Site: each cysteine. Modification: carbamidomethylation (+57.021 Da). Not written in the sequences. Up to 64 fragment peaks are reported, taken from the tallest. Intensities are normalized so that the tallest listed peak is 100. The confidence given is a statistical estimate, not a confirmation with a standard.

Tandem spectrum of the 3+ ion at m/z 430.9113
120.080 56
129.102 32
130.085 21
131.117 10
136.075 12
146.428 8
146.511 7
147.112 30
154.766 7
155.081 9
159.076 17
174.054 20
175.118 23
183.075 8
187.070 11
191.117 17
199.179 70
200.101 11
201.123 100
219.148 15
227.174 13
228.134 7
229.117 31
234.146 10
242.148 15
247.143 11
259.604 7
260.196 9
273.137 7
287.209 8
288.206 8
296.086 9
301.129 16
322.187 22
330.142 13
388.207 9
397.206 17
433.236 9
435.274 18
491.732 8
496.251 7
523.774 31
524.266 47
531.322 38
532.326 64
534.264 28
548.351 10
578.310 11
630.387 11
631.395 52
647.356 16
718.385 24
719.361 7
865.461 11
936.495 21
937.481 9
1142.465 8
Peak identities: 147.112 = y1, 234.146 = y2, 397.206 = y3, 534.264 = y4, 647.356 = y5, 718.385 = y6, 865.461 = y7, 433.236 = y7++, 936.495 = y8, 227.174 = b2, 129.102 = y1-H2O, 130.085 = y1-NH3, 523.774 = y9-H2O++, 524.266 = y9-NH3++, 199.179 = a2, 322.187 = internal-ALH, 120.080 = immonium F, 136.075 = immonium Y
Proposed sequence: IIQAFALHYSK
Match confidence: 0.99
Mass error: -0.9 ppm; Share of listed intensity explained: 42%; Bond coverage: 9 of 10; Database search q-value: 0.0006; Protein match: SEC7 domain-containing protein (bris-1, Q94287); Residues: 327-337; Precursor neutral mass: 1289.712 Da; Order taken from the database: none

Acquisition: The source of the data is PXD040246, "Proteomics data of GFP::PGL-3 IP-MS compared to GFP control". Sample organism: Caenorhabditis elegans. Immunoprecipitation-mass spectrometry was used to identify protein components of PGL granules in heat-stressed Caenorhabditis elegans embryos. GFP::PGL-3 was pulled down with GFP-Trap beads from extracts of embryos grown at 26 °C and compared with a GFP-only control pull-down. Sample conditions: material: embryos; treatment: heat stress (26 °C); extract: GFP-Trap immunoprecipitation. The proteins had been digested by trypsin. Instrument: Orbitrap Exploris 480 (fragmentation by HCD).